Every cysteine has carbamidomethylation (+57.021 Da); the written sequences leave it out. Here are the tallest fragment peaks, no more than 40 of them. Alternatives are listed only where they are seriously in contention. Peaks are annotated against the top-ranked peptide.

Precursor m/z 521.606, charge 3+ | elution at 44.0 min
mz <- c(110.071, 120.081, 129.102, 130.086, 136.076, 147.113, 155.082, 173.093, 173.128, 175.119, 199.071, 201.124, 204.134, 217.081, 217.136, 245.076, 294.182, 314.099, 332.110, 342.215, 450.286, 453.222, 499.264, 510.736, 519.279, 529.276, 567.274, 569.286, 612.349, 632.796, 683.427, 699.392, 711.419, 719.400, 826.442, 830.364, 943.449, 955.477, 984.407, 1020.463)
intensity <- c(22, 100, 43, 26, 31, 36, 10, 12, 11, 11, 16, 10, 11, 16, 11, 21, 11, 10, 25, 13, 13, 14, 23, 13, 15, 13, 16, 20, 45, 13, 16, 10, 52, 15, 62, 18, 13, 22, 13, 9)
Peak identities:
- y1, 147.113
- y5, 519.279
- y7, 719.400
- b5, 569.286
- y1-H2O, 129.102
- y1-NH3, 130.086
- immonium F, 120.081
ID: KDPEVFQTVSDGLK
Confidence: 90%
Competing matches: none
Calculated mass: 1561.7988 Da
Bonds covered: 4 of 13
Protein match: EH domain-containing protein 3 (Ehd3, Q9QXY6)
Residues: 13-26
Observed mass: 1561.796 Da

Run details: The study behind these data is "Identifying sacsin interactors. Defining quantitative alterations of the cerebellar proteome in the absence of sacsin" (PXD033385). Species listed for the study: Homo sapiens and Mus musculus. Enzymatic digestion was performed using trypsin. Fragmentation | HCD.